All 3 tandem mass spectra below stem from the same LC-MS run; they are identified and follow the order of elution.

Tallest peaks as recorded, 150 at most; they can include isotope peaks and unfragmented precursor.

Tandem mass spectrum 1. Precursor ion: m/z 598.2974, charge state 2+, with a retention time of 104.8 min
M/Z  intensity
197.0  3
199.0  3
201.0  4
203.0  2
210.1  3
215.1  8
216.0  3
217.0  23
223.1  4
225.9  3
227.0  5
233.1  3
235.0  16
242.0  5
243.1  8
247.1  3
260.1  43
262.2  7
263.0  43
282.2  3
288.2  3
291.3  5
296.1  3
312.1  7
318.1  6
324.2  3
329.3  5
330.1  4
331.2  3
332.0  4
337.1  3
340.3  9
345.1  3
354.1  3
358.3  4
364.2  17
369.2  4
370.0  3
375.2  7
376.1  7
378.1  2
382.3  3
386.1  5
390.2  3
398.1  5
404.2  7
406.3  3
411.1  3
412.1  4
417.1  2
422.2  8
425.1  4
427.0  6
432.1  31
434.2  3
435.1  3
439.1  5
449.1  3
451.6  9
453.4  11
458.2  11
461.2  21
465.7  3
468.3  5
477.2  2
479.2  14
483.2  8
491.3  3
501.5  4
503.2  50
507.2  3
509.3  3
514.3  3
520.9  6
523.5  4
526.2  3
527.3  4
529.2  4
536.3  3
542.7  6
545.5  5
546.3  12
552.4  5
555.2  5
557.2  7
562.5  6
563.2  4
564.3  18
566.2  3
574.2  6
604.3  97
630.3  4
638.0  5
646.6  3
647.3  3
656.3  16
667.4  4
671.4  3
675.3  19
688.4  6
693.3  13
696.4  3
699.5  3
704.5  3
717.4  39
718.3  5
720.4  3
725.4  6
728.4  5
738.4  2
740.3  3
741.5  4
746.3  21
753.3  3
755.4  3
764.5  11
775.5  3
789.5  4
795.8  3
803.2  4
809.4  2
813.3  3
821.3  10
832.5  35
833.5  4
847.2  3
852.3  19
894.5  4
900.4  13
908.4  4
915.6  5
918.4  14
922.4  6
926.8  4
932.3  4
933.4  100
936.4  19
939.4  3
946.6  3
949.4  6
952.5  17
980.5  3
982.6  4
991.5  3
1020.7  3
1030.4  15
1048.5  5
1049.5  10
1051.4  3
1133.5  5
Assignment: FDTDLTAGDLK
Confidence in the match: 0.99
Other contenders: none
Neutral mass: 1194.580 Da
Assignments: 260.1 y2 | 375.2 y3 | 432.1 y4 | 503.2 y5 | 604.3 y6 | 717.4 y7 | 832.5 y8 | 933.4 y9 | 1048.5 y10 | 263.0 b2 | 364.2 b3 | 479.2 b4 | 693.3 b6 | 821.3 b8 | 936.4 b9 | 1049.5 b10 | 458.2 y9-H2O^2 | 1030.4 y10-H2O | 461.2 b4-H2O | 574.2 b5-H2O | 675.3 b6-H2O | 746.3 b7-H2O | 918.4 b9-H2O | 235.0 a2 | 564.3 a5 | 243.1 y2-NH3 or y5-H2O^2 | 718.3 y7 iso1 | 833.5 y8 iso1

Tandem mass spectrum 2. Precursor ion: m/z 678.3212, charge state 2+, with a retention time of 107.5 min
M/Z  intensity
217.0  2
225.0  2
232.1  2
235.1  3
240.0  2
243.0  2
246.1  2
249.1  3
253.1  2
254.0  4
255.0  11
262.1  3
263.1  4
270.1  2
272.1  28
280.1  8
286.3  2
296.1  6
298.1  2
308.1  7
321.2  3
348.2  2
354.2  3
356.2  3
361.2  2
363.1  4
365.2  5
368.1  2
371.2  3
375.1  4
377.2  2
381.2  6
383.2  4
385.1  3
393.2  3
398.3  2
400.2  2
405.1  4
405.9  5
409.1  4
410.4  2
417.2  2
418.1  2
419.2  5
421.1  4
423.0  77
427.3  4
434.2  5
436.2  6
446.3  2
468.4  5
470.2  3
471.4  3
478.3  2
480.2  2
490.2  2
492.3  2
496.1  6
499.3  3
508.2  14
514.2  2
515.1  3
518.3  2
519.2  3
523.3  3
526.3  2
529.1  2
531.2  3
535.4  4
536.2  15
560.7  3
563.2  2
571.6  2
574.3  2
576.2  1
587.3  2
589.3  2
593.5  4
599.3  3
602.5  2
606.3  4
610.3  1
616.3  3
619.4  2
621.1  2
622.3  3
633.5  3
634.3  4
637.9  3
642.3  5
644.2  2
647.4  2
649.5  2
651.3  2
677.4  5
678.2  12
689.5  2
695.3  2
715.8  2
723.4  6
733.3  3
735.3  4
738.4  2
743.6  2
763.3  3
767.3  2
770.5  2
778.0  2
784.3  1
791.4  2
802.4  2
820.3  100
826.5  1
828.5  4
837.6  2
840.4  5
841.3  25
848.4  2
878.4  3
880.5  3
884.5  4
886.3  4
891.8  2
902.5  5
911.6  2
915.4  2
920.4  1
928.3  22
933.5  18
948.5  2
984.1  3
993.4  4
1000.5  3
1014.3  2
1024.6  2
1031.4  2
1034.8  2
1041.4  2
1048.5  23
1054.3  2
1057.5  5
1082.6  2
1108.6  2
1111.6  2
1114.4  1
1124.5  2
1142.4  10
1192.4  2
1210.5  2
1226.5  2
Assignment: C(+57.02)FDLPTSVDSSK
Confidence in the match: 0.90
Other contenders: none
Neutral mass: 1354.628 Da
Assignments: 321.2 y3 | 436.2 y4 | 535.4 y5 | 622.3 y6 | 723.4 y7 | 820.3 y8 | 933.5 y9 | 1048.5 y10 | 308.1 b2 | 423.0 b3 | 536.2 b4 | 419.2 y4-NH3 | 802.4 y8-H2O | 915.4 y9-H2O | 405.1 b3-H2O | 902.5 b8-H2O | 280.1 a2 | 508.2 a4

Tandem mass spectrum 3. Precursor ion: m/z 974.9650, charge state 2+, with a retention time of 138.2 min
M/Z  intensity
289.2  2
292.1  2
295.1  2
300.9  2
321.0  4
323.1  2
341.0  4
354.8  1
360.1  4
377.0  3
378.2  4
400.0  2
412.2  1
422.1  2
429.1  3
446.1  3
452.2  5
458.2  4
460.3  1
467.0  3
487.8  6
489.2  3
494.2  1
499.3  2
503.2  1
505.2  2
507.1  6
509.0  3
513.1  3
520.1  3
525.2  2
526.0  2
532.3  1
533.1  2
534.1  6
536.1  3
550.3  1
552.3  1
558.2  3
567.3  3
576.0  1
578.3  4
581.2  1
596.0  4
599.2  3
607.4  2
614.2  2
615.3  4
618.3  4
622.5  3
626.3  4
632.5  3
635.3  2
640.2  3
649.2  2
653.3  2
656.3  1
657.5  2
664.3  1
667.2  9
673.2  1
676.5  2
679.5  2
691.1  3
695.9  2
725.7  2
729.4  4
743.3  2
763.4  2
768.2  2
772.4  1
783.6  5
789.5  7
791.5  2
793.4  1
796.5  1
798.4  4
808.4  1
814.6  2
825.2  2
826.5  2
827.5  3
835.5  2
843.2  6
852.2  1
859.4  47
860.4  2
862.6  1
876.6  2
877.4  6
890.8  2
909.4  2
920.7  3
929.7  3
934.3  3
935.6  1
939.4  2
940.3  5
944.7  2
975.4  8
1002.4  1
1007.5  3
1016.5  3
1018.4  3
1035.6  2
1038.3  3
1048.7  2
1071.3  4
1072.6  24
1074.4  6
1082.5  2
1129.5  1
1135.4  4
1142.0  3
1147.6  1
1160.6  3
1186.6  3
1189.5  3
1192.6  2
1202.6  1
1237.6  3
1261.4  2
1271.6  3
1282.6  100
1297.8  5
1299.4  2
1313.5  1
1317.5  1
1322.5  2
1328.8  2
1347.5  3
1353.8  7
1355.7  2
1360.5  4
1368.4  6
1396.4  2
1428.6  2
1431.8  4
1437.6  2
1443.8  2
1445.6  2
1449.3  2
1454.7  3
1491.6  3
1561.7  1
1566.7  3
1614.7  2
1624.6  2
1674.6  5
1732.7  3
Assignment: FC(+57.02)C(+57.02)GAAPLGPETVEAIEK
Confidence in the match: 0.90
Other contenders: none
Neutral mass: 1947.915 Da
Assignments: 789.5 y7 | 1072.6 y10 | 1282.6 y12 | 1353.8 y13 | 525.2 b4 | 596.0 b5 | 667.2 b6 | 877.4 b8 | 934.3 b9 | 1160.6 b11 | 1261.4 b12 | 1360.5 b13 | 507.1 b4-H2O | 578.3 b5-H2O | 859.4 b8-H2O | 860.4 b8-H2O iso1

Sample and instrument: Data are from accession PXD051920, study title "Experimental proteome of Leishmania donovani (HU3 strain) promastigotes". The sample derives from Leishmania donovani. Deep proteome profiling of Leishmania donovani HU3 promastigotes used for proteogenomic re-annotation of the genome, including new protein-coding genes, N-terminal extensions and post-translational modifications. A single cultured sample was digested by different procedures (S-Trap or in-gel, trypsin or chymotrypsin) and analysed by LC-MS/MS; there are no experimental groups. Sample details: strain: HU3; material: promastigote cells; time: mid-logarithmic growth phase; medium: RPMI with 10% fetal bovine serum and hemin. For digestion, trypsin was used. The spectra were recorded on LTQ Orbitrap Velos. Expect fragment mass errors of up to 0.5 m/z.